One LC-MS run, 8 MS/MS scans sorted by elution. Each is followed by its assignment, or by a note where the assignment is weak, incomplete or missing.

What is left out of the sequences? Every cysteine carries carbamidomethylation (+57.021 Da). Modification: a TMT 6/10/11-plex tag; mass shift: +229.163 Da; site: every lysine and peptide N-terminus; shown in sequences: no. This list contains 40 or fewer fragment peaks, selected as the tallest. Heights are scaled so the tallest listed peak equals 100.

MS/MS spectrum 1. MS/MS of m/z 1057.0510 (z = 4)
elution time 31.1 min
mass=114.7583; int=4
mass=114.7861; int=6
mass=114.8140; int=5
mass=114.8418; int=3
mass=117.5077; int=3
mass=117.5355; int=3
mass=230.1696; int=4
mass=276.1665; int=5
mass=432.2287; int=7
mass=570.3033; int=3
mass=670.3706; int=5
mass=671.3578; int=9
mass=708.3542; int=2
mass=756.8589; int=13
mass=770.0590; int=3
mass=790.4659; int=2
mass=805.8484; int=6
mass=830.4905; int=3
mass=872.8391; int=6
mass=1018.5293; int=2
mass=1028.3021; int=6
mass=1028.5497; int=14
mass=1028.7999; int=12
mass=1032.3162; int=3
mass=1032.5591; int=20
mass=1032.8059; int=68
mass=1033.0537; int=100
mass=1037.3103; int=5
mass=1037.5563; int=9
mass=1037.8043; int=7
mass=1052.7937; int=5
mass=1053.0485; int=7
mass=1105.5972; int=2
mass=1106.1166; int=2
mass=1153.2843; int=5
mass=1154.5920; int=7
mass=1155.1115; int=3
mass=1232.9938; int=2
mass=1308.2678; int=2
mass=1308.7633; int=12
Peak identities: y2 +TR = 276.1665, y9^2+ = 790.4659, y17^2+ = 1308.7633, y17^3+ = 872.8391, b2 +SN[+0.9840] = 432.2287, b5-98 = 671.3578, b9-98^2+ = 570.3033, prec-98^4+ = 1032.5591, prec-17^4+ = 1052.7937, tag ion = 230.1696, prec-98^4+ M+1 = 1032.8059, prec-98^4+ M+2 = 1033.0537, prec-17^4+ M+1 = 1053.0485
Best hit: SN[+0.9840]AVS[+79.9663]PTRNEENGAPEKPVEKPHEKPETR
Conf.: 50%
Lower-ranked matches: SNAVS[+79.9663]PTRNEEN[+0.9840]GAPEKPVEKPHEKPETR - 5%

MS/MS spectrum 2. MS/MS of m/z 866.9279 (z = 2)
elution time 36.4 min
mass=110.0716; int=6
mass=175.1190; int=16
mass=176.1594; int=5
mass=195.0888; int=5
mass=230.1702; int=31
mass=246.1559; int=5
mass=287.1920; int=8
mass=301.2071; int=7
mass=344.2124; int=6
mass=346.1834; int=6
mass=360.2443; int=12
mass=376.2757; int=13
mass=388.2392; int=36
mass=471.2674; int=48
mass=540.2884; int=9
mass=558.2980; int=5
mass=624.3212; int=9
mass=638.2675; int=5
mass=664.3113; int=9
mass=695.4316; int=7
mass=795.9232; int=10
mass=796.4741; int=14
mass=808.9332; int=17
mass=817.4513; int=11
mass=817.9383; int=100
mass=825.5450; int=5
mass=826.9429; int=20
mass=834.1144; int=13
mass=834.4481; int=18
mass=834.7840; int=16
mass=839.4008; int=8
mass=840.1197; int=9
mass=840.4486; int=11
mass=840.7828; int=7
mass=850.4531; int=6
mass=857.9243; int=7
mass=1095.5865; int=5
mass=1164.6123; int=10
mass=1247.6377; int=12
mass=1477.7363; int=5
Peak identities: y1 +R = 175.1190, y2 +A = 246.1559, y4 +PQ = 471.2674, y5 +S[+79.9663] = 638.2675, b1 +G = 287.1920, b2 +T = 388.2392, b5 +PPL = 695.4316, b6 +T = 796.4741, b9 +PSD = 1095.5865, y5-98 = 540.2884, y8-98 = 839.4008, y12-98 = 1247.6377, y12-98^2+ = 624.3212, y12-18^2+ = 664.3113, b10-98 = 1164.6123, a2 = 360.2443, prec-98^2+ = 817.9383, prec-18^2+ = 857.9243, tag ion = 230.1702
Best hit: GTPPLTPSDS[+79.9663]PQAR
Conf.: 99%
Lower-ranked matches: none
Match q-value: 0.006
Taxon: Mus musculus

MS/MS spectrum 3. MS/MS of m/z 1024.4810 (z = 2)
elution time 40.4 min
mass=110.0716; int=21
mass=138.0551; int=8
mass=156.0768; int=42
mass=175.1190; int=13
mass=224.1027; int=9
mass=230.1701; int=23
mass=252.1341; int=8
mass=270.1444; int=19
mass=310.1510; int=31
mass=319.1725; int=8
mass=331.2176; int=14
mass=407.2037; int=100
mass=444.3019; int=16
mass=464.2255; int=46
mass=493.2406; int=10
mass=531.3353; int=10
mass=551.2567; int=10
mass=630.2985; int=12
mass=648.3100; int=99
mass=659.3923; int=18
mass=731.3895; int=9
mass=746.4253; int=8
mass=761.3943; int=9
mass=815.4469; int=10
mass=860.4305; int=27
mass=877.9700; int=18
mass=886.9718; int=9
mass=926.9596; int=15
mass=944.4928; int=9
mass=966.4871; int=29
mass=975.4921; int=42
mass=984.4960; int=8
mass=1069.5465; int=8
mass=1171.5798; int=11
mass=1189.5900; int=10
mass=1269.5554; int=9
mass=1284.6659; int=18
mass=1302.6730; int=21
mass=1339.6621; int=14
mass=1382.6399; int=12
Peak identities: y1 +H = 156.0768, y3 +PG = 310.1510, y4 +P = 407.2037, y5 +G = 464.2255, y6 +S = 551.2567, y7 +P = 648.3100, y8 +L = 761.3943, b1 +T = 331.2176, b2 +L = 444.3019, b3 +S = 531.3353, b4 +Q = 659.3923, b5 +S = 746.4253, y7-18 = 630.2985, b6-98 = 815.4469, b7-98 = 944.4928, b10-98 = 1189.5900, b10-18 = 1269.5554, b11-98 = 1302.6730, b11-18 = 1382.6399, prec-98^2+ = 975.4921, internal GPP = 252.1341, internal PSGPPG = 493.2406, imm H = 110.0716, tag ion = 230.1701
Best hit: TLSQSS[+79.9663]ESGTLPSGPPGH
Conf.: 65%
Lower-ranked matches: TLSQSSES[+79.9663]GTLPSGPPGH - 30%
Taxon: Mus musculus

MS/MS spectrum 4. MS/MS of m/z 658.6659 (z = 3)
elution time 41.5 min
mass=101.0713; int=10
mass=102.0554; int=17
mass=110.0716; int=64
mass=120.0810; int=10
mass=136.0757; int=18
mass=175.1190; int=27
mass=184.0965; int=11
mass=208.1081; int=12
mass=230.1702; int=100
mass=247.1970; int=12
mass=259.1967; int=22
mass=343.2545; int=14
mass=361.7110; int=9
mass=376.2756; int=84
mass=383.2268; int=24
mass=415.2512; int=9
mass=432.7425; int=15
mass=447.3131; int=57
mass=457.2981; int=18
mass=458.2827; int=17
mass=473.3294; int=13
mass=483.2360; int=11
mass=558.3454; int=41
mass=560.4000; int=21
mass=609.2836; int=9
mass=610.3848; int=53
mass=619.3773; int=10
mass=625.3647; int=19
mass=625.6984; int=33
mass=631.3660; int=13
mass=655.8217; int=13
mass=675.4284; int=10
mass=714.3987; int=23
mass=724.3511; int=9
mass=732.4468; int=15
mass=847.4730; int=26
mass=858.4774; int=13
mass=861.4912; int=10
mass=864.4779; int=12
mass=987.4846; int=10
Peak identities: y1 +K = 376.2756, y2 +A = 447.3131, y3 +L = 560.4000, y4 +D = 675.4284, y5 +G = 732.4468, y6 +N[+0.9840] = 847.4730, b2 +NL = 457.2981, b3 +T = 558.3454, b5-98 = 714.3987, prec^2+ = 987.4846, tag ion = 230.1702
Best hit: NLTS[+79.9663]SPAM[+15.9949]N[+0.9840]GDLAK
Conf.: 55%
Lower-ranked matches: NLTSS[+79.9663]PAM[+15.9949]NGDLAK with an M+1 precursor - 30%
Taxon: Mus musculus

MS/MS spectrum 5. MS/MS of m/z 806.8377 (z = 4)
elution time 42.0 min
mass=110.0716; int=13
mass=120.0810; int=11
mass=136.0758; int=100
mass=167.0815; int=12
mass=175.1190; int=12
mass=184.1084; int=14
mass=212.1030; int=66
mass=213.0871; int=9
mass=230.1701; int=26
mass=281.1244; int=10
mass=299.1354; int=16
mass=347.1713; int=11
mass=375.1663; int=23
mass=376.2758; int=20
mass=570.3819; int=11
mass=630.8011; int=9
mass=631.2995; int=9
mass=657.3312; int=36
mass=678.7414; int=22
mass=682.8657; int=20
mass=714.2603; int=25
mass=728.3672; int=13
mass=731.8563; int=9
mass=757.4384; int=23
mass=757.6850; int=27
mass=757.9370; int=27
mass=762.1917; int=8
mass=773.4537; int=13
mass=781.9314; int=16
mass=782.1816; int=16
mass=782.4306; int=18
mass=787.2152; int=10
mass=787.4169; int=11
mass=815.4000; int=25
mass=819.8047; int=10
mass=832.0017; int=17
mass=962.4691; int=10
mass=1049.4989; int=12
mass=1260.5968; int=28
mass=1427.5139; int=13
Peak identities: y1 +R = 175.1190, y5 = 657.3312, y6 +A = 728.3672, y7 +S = 815.4000, y8 +F = 962.4691, y9 +S = 1049.4989, y11 +PN = 1260.5968, y11^2+ = 630.8011, internal PNS-18 = 281.1244, internal PNS = 299.1354, internal PNY = 375.1663, imm H = 110.0716, imm F = 120.0810, imm Y = 136.0758, tag ion = 230.1701, y11^2+ M+1 = 631.2995
Best hit: M[+15.9949]CMHDNQGGAPNYY[+79.9663]PNSFSAPEQQR
Conf.: 40%
Lower-ranked matches: M[+15.9949]CMHDNQGGAPNY[+79.9663]YPNSFSAPEQQR - 30%; MCM[+15.9949]HDNQGGAPNY[+79.9663]YPNSFSAPEQQR - 15%
Taxon: Mus musculus

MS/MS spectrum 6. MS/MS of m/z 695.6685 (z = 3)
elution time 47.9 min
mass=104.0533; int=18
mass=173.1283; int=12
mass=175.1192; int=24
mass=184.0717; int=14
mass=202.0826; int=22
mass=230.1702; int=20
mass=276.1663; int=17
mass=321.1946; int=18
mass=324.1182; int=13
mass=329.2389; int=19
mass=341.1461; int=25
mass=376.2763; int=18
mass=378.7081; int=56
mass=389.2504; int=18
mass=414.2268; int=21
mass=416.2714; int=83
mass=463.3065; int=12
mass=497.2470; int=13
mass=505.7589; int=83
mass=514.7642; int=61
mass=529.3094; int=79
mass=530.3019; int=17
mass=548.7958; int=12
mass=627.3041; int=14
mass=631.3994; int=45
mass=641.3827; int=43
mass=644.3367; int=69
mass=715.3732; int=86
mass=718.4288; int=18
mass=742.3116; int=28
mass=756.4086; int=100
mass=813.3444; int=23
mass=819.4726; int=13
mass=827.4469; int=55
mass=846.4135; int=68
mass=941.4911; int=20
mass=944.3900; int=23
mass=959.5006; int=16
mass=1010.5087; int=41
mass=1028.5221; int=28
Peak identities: y1 +R = 175.1192, y2 +T = 276.1663, y3 +L = 389.2504, y6 +N[+0.9840]GT[+79.9663] = 742.3116, y7 +A = 813.3444, y8 +M = 944.3900, b1 +V = 329.2389, b2 +S = 416.2714, b4 +PQ = 641.3827, b5 +D = 756.4086, b6 +A = 827.4469, b7 +N = 941.4911, b8 +S = 1028.5221, y5-98 = 529.3094, y6-98 = 644.3367, y7-98 = 715.3732, y8-98 = 846.4135, y9-98 = 959.5006, b8-18 = 1010.5087, internal NS-18 = 184.0717, internal NS = 202.0826, internal PQD = 341.1461, imm M = 104.0533, tag ion = 230.1702
Best hit: VSPQDANSLMAN[+0.9840]GT[+79.9663]LTR
Conf.: 90%
Lower-ranked matches: none

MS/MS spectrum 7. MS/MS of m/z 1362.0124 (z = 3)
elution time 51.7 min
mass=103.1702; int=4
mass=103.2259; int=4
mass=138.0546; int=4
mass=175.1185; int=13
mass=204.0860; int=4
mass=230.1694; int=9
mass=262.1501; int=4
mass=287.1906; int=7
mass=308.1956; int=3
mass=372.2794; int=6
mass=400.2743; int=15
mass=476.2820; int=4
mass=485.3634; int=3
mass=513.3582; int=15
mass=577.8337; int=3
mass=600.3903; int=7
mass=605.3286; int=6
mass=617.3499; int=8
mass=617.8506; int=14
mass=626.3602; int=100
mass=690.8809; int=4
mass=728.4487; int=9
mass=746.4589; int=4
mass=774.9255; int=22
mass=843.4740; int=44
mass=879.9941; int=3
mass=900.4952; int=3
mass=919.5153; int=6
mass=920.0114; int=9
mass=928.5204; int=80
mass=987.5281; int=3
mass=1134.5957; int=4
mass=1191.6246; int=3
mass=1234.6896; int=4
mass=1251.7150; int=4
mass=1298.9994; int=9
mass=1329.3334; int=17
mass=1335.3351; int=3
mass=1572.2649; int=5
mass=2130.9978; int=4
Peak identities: y1 +R = 175.1185, y2 +S = 262.1501, y4 +TL = 476.2820, y11^2+ = 577.8337, y12 +P = 1251.7150, y12^2+ = 626.3602, y13^2+ +E = 690.8809, y15^2+ +PA = 774.9255, y17^2+ +PL = 879.9941, y18^2+ +P = 928.5204, b1 +G = 287.1906, b2 +L = 400.2743, b3 +L = 513.3582, b4 +S = 600.3903, b5 +Q = 728.4487, b6 +N[+0.9840] = 843.4740, b7 +G = 900.4952, y12-17 = 1234.6896, y12-18^2+ = 617.3499, y12-17^2+ = 617.8506, y18-18^2+ = 919.5153, y18-17^2+ = 920.0114, y32-98^2+ = 1572.2649, b20-98 = 2130.9978, a2 = 372.2794, a3 = 485.3634, prec-98^3+ = 1329.3334, internal PPL = 308.1956, internal PPLPAE = 605.3286, tag ion = 230.1694
Best hit: GLLSQN[+0.9840]GS[+79.9663]FGPSPVSGGECSPPLPAEPPGRPLSATLSR
Conf.: 90%
Lower-ranked matches: none
Taxon: Mus musculus

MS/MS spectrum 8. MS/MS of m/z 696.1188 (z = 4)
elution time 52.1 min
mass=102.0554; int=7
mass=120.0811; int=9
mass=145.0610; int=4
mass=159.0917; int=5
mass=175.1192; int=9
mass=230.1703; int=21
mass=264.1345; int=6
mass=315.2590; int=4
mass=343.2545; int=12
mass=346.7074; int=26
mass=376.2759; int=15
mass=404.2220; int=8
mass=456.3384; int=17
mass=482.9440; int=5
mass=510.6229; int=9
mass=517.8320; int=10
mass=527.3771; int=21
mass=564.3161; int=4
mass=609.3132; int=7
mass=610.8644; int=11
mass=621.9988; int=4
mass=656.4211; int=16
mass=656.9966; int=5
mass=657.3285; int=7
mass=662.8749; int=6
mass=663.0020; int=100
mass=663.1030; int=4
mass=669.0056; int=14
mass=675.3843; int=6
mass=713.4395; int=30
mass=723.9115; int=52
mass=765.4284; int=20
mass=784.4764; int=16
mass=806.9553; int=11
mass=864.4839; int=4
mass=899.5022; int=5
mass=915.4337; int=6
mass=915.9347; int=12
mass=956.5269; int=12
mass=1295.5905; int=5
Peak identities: y1 +R = 175.1192, y4 +FLE = 564.3161, y6^2+ +KI = 517.8320, y8^2+ +AD = 610.8644, y9^2+ +E = 675.3843, y10^2+ +P = 723.9115, y10^3+ = 482.9440, y13^3+ +PT[+79.9663]T = 609.3132, b1 +I = 343.2545, b2 +I = 456.3384, b3 +A = 527.3771, b4 +E = 656.4211, b5 +G = 713.4395, b6 +A = 784.4764, b7 +N[+0.9840] = 899.5022, b8 +G = 956.5269, y11-18^2+ = 765.4284, y13-98^2+ = 864.4839, a1 = 315.2590, imm E = 102.0554, imm F = 120.0811, tag ion = 230.1703
Best hit: IIAEGAN[+0.9840]GPT[+79.9663]TPEADKIFLER
Conf.: 80%
Lower-ranked matches: IIAEGANGPTT[+79.9663]PEADKIFLER with an M+1 precursor - 10%
Taxon: Mus musculus

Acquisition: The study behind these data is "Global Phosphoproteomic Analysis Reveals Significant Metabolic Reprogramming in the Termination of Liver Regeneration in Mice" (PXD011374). Material from Mus musculus was analysed. Sample conditions: material: liver; extract: phosphopeptides (IMAC enrichment). Enzymatic digestion was performed using trypsin. Acquired on Q Exactive Plus with HCD.